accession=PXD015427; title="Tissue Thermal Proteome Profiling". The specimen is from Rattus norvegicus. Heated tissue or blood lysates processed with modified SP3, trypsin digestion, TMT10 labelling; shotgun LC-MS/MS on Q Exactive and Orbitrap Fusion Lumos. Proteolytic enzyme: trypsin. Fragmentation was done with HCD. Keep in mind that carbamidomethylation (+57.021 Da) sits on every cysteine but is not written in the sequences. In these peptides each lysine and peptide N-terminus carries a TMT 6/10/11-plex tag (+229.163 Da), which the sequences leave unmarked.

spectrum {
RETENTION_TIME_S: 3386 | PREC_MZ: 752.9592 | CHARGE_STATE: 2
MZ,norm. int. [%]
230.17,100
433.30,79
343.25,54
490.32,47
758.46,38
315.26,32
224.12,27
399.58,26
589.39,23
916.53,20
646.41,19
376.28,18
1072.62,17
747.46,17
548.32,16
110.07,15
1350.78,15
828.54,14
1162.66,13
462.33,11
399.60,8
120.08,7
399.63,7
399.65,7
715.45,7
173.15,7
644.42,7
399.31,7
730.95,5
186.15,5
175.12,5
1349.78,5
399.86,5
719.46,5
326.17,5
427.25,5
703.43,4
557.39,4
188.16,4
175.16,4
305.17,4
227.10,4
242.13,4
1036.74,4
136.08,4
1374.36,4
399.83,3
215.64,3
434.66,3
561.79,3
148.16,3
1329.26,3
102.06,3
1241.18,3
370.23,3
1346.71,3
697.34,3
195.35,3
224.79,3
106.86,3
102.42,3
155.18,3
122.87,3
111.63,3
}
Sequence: LFVGTPIDGK
Reliability: near certain
Not ruled out: -
Modified residues: only the fixed ones
Calculated monoisotopic mass: 1503.9067 Da
Bond coverage: 8 of 9
Protein: Plexin-A1 (Plxna1, A0A8I6AGW9)
Location: 284-293
Protein's organism: Rattus norvegicus
Stretches of unproven order: P6-I7
Ion assignments:
whole tag	230.17
y2	433.30
b1	343.25
b2	490.32
y5	758.46
a1	315.26
b3	589.39
y7	916.53
b4	646.41
y1	376.28
b8	1072.62
b5	747.46
y3	548.32
y9	1162.66
a2	462.33
immonium F	120.08
a5	719.46
int PID	326.17